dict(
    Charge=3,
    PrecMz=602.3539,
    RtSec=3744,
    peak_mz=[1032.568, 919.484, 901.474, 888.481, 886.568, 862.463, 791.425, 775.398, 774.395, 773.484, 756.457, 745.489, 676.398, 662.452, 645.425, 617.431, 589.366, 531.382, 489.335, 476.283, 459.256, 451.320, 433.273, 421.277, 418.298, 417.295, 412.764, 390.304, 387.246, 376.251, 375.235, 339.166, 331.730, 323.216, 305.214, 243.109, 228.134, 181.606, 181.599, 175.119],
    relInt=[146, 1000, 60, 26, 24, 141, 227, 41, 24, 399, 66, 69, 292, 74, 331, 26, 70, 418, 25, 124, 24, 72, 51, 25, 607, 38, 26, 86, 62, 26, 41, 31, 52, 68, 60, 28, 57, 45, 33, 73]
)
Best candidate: (+304.21)-ILNQLGADSLTSLR
Chance of being right: 0.99
Theoretical neutral mass: 1804.0379 Da | Bonds covered: 12 of 13 | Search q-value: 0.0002 | From protein: Transcription factor BTF3 (Btf3, Q64152) | Location: 148-161 | Precursor neutral mass: 1804.040 Da | Residues the ladder does not order: S12-L13
What each peak is:
175.119,y1
228.134,internal-LN
243.109,internal-NQ
305.214,intact tag
375.235,y3
390.304,a1
418.298,b1
459.256,y4-NH3
476.283,y4
531.382,b2
589.366,y5
617.431,a3
645.425,b3
676.398,y6
745.489,a4
756.457,b4-NH3
773.484,b4
774.395,y7-NH3
791.425,y7
862.463,y8
886.568,b5
901.474,y9-H2O
919.484,y9
1032.568,y10

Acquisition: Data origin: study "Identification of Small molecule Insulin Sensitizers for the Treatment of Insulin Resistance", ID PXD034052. Sample organism: Mus musculus. The protease here was trypsin. Note that the data were acquired on Orbitrap Eclipse with HCD fragmentation.